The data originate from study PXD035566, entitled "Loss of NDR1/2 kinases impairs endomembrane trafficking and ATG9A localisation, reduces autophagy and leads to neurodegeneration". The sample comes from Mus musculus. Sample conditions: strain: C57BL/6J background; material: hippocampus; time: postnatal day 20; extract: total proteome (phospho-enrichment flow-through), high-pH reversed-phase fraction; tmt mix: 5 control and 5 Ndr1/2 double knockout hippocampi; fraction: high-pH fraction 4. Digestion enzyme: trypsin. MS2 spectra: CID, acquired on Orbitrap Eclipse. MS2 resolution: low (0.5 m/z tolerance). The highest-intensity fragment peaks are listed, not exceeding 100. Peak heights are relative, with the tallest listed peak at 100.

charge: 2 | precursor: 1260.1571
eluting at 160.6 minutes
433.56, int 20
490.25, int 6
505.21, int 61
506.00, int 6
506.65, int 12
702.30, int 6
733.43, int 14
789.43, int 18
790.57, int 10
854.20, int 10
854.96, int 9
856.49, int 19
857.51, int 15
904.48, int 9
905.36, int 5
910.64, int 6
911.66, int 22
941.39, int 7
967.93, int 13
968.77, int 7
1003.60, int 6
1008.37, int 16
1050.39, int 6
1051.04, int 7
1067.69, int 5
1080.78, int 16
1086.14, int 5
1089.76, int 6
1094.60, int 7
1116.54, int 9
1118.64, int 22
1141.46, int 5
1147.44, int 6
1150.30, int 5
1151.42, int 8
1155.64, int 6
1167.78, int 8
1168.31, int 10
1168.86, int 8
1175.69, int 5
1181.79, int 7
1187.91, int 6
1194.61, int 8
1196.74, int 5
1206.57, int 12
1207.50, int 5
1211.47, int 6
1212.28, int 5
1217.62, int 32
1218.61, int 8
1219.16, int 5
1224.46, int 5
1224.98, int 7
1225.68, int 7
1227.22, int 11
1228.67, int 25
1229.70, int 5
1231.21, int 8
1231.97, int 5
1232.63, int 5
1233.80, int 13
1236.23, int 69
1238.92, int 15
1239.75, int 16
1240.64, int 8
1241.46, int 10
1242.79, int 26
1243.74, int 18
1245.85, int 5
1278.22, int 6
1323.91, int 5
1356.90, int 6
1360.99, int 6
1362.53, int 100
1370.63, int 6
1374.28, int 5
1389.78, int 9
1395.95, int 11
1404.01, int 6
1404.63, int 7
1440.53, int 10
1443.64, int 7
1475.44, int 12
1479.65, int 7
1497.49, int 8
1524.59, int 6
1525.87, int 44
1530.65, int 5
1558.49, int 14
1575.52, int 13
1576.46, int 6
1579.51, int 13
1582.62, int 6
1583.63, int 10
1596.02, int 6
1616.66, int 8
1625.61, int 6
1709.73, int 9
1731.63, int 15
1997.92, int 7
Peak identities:
* 789.43 = y(5)+
* 904.48 = y(6)+ +D
* 1003.60 = y(7)+ +V
* 1479.65 = y(11)+
* 1008.37 = y(16)++
* 505.21 = b(2)+ +(+229.16)-C(+57.02)D
* 941.39 = b(6)+
* 1141.46 = b(8)+ +VT
* 1228.67 = a(9)+
* 790.57 = y(5)+ isotope
* 905.36 = y(6)+ isotope
Assignment: (+229.16)-C(+57.02)DPPLEVTDLFVDIQDGK(+229.16), probability 0.90
Mods: a TMT 6/10/11-plex tag on the N-terminus, carbamidomethylation on C1 and a TMT 6/10/11-plex tag on K18
Formula: C106[13C]8H181N23[15N]2O36S
Calculated monoisotopic mass: 2518.3031 Da
Share of listed intensity explained: 14%
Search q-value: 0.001